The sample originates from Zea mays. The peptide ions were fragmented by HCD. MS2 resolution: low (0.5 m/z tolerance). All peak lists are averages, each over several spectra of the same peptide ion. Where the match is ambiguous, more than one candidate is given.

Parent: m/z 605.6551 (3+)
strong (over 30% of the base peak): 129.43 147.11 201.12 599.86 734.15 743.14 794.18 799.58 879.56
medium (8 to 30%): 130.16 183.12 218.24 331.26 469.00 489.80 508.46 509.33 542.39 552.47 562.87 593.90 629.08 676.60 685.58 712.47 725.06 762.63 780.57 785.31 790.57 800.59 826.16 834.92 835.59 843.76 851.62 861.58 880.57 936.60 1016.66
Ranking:
1. EVANRPIVHSHEDLAK	confident
Theoretical neutral mass: 1813.9435 Da | Share of listed intensity explained: 75% | Backbone bonds with an ion: 10 of 15 | Order not fixed by the main ion series: A3-I7, H11-E12
Peak annotations: y1-NH3 (130.16); y1 (147.11); a2 (201.12); y2 (218.24); y3 (331.26); y8++ (469.00); a5 (542.39); b10++ (552.47); y15+++ (562.87); precursor-H2O+++ (599.86); b12-H2O++ (676.60); b12++ (685.58); y6 (712.47); b13-H2O++ (734.15); b13++ (743.14); b7 (780.57); b14-H2O++ (790.57); y14++ (794.18); b14++ or y7 (799.58); b15-H2O++ (826.16); y15++ (843.76); b8-H2O (861.58); b8 (879.56); b8 M+1 (880.57); y8 (936.60); b9 (1016.66)